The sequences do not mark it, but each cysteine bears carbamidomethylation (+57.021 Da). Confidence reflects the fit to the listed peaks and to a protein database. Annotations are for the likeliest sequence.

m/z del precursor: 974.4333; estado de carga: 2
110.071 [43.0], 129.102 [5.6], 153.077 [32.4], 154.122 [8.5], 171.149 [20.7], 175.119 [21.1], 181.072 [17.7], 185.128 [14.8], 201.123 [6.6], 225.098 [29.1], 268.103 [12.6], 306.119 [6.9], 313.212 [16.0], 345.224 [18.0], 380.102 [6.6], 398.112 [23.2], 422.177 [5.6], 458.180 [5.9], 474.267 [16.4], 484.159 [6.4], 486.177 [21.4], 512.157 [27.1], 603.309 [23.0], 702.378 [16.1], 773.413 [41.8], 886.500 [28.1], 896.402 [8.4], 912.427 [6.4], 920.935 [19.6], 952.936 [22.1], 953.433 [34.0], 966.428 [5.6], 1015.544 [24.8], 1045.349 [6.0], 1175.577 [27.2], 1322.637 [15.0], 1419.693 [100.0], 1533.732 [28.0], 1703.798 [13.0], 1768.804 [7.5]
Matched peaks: 175.119 [y(1)], 345.224 [y(3)], 474.267 [y(4)], 603.309 [y(5)], 702.378 [y(6)], 773.413 [y(7)], 886.500 [y(8)], 1015.544 [y(9)], 1175.577 [y(10)], 1322.637 [y(11)], 1419.693 [y(12)], 1533.732 [y(13)], 181.072 [b(1)], 268.103 [b(2)], 1703.798 [y(15)-CH4SO], 512.157 [b(4)-NH3], 1045.349 [b(8)-NH3], 153.077 [a(1)], 185.128 [int(IA)], 110.071 [imm H]
Hits:
- [Carbamyl]-HSM[Oxidation]NPFCEIAVEEAVR (90%)
Error: -4.8 ppm
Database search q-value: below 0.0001
Observed mass: 1946.852 Da

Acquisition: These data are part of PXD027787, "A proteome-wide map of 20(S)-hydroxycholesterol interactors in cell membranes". The sample comes from Mus musculus. Experimental condition: strain: NIH3T3; material: cell lysate; extract: biotinylated 20(S)-hydroxycholesterol probe pulldown. Cleavage enzyme: trypsin. Fragmentation was done with HCD.